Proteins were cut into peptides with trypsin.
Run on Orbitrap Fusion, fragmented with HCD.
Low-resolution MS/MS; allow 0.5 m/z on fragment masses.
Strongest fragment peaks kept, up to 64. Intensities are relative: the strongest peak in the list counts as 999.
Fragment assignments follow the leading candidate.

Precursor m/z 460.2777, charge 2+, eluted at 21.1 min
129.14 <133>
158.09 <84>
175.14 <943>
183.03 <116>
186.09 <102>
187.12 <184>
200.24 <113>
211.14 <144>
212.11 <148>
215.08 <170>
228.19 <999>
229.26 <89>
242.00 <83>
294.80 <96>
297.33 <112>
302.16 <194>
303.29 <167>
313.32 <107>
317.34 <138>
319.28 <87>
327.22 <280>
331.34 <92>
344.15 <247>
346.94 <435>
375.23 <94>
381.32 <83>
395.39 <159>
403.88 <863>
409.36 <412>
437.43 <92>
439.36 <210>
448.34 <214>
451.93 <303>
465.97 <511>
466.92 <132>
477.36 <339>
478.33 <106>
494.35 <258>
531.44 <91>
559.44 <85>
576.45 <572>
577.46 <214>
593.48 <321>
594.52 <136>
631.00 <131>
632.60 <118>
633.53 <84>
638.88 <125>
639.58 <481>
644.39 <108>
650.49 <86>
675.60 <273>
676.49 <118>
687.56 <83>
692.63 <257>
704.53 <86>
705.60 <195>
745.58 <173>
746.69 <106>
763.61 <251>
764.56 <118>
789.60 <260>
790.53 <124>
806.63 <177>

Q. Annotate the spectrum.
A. y1 at 175.14, y2 at 331.34, y3 at 494.35, y4 at 593.48, y4²⁺ at 297.33, y5²⁺ at 346.94, y6 at 806.63, y6²⁺ at 403.88, b2 at 228.19, b3 at 327.22, b6 at 745.58, y2-H2O at 313.32, y3-NH3 at 477.36, b2-NH3 at 211.14, a2 at 200.24, y3-NH3 isotope at 478.33, y4 isotope at 594.52, b6 isotope at 746.69

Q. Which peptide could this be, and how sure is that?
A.
1. INVVYRR, 99%

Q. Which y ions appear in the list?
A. y1, y2, y3, y4, y5 and y6.

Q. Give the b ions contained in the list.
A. b2, b3 and b6.

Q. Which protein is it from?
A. Ribosome hibernation promoting factor (raiA, A0A1S1P060), residues 181 to 187.